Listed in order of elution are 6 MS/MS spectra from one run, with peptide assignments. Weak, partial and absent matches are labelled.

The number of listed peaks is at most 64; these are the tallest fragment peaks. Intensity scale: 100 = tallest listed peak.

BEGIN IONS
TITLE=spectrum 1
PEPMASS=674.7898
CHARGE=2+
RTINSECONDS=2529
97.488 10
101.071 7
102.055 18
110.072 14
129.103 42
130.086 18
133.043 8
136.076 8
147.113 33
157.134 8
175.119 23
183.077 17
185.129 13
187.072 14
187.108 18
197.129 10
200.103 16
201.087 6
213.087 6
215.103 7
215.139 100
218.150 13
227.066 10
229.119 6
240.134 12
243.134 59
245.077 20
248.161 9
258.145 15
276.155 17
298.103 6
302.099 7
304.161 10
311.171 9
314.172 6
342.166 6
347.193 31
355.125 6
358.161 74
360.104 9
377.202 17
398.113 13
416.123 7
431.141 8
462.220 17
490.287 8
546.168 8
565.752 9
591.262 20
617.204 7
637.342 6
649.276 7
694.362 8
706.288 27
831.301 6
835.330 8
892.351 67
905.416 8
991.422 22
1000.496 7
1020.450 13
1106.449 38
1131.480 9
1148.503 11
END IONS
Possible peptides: no peptide assigned

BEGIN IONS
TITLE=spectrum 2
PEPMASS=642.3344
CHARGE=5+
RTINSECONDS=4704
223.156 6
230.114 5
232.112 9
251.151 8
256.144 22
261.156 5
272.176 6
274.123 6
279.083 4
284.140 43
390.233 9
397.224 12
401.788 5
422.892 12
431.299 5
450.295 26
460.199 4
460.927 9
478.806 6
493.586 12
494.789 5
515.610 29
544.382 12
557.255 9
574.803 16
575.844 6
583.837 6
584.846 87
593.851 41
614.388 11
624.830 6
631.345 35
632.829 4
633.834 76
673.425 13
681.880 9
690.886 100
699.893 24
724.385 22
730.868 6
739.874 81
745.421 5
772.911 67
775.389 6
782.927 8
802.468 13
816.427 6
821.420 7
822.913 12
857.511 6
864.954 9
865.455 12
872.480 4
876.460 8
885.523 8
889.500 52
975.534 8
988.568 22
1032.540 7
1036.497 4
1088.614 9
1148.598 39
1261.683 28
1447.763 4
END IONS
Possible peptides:
#1 IDRMAMMDITILAGTPLTINVPVDGEPPPK at M+2 [low, 40%]
Explained peaks: 574.803 y11(2+), 631.345 y12(2+), 1148.598 y11, 1261.683 y12

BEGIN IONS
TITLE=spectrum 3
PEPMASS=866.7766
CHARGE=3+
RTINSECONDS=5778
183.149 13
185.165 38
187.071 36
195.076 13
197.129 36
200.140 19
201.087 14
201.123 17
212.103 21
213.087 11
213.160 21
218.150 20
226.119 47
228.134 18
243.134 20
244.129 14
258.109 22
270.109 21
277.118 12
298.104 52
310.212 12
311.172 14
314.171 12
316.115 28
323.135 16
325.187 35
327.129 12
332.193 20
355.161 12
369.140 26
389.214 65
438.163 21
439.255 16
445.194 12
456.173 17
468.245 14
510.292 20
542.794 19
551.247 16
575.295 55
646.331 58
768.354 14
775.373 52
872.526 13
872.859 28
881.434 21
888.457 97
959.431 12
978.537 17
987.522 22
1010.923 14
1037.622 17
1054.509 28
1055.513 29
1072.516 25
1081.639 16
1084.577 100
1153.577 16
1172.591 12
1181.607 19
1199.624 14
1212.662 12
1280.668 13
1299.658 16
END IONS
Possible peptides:
#1 EGEVGLEDKIVQTN[+0.9840]PVLEAWGNAK at M+1 [low, 45%]
#2 EGEVGLEDKIVQ[+0.9840]TNPVLEAWGNAK at M+1 [low, 40%]
Explained peaks (best match): 185.165 internal IV-CO, 187.071 b2, 197.129 internal PV, 200.140 y2-H2O, 201.087 internal EA, 201.123 y2-NH3, 213.087 internal N[+0.9840]P, 213.160 internal IV, 218.150 y2, 228.134 internal VQ, 243.134 internal LE, 244.129 internal DK, 298.104 b3-H2O, 310.212 internal PVL, 314.171 internal LEA, 316.115 b3, 332.193 y3, 389.214 y4, 439.255 internal PVLE, 510.292 internal PVLEA, 542.794 y10(2+), 575.295 y5, 646.331 y6, 775.373 y7, 888.457 y8, 987.522 y9, 1084.577 y10

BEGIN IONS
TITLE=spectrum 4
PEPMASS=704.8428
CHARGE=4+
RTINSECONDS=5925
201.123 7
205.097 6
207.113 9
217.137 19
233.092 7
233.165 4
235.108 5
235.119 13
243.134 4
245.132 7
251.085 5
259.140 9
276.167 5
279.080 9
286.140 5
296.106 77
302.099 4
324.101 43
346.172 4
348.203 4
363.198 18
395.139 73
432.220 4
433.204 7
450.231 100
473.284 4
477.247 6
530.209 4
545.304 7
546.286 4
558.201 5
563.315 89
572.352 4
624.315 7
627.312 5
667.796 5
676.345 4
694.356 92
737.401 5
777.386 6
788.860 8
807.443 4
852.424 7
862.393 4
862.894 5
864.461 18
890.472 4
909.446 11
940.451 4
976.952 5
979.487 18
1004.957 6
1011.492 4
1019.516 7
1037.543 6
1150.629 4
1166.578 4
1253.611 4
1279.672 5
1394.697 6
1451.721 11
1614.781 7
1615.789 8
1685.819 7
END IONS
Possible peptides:
#1 C[+57.0215]YAYGDELKPHIEFLDGIMLSSTR at M+1 [high, 99%]
Matched intensity: 82%
Cleavages seen: 14 of 23
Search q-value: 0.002
Stretches of unproven order: C1-Y2, G5-H11, I12-E13, T23-R24
Explained peaks: 201.123 internal LS, 207.113 internal YA-CO, 217.137 internal IM-CO, 235.108 internal YA, 235.119 internal PH, 243.134 internal EL, 245.132 internal IM, 259.140 y2-NH3, 276.167 y2, 286.140 internal LDG, 296.106 a2, 302.099 internal GDE, 324.101 b2, 346.172 y3-NH3, 348.203 internal PHI, 363.198 y3, 395.139 b3, 432.220 y4-H2O, 433.204 y4-NH3, 450.231 y4, 477.247 internal PHIE, 530.209 a4, 545.304 y5-H2O, 546.286 y5-NH3, 558.201 b4, 563.315 y5, 624.315 internal PHIEF, 667.796 b11(2+), 676.345 y6-H2O, 694.356 y6, 737.401 internal PHIEFL, 788.860 b13(2+), 807.443 y7, 862.393 b14(2+), 862.894 b14(2+) M+1, 864.461 y8, 979.487 y9, 1004.957 b17(2+)

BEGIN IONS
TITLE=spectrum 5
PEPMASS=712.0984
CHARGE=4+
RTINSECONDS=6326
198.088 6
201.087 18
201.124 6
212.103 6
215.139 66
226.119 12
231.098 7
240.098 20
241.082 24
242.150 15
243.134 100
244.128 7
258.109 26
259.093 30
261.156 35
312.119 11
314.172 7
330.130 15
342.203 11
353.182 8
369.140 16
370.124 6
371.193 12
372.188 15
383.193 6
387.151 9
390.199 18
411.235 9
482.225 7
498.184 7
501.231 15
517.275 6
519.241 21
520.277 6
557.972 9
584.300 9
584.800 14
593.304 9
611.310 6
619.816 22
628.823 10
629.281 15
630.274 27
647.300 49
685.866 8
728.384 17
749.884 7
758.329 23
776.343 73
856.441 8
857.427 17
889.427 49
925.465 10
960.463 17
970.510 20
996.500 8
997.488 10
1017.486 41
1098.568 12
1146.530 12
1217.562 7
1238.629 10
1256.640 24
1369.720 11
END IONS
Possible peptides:
#1 LEVEKEELQAALEEAEAALEQEENK at M+3 [medium, 65%]
#2 LEVEKEELQ[+0.9840]AALEEAEAALEQEENK at M+2 [very low, 25%]
The 1 Da shift has two readings: isotope or deamidation.
Explained peaks (best match): 201.087 internal EA, 215.139 a2, 231.098 internal EE-CO, 240.098 internal EQ-H2O, 241.082 internal EE-H2O, 242.150 internal LQ, 243.134 b2, 244.128 y2-NH3, 258.109 internal EQ, 259.093 internal EE, 261.156 y2, 312.119 internal EEA-H2O, 314.172 internal ALE, 330.130 internal EEA, 342.203 b3, 353.182 internal ELQ-H2O, 369.140 internal EQE-H2O, 371.193 internal ELQ, 372.188 y3-H2O, 387.151 internal EQE, 390.199 y3, 501.231 y4-H2O, 519.241 y4, 630.274 y5-NH3, 647.300 y5, 728.384 b6, 758.329 y6-H2O, 776.343 y6, 857.427 b7, 889.427 y7, 960.463 y8, 970.510 b8, 1098.568 b9

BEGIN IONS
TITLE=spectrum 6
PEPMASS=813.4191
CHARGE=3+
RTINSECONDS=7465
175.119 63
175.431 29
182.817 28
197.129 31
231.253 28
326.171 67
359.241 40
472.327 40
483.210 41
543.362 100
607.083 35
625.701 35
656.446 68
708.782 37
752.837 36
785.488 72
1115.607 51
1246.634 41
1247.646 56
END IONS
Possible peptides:
#1 GSTPLDVAYSSLMDNTELALALR at M+1 [fairly high, 90%]
Matched intensity: 56%
Cleavages seen: 7 of 22
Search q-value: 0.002
Stretches of unproven order: G1-M13, D14-T16, A21-L22
Explained peaks: 175.119 y1, 326.171 internal PLD, 359.241 y3, 472.327 y4, 543.362 y5, 656.446 y6, 785.488 y7, 1115.607 y10

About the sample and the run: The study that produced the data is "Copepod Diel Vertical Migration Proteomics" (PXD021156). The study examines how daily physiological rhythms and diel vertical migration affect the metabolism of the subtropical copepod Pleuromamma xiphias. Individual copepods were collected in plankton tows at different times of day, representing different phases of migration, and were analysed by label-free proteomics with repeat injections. Sample conditions: organism: Pleuromamma xiphias; material: whole body (single copepod); setting: open ocean, subtropical Atlantic, plankton tow. Peptides were generated by digestion with trypsin. The spectra come from Q Exactive, and fragmentation was by HCD.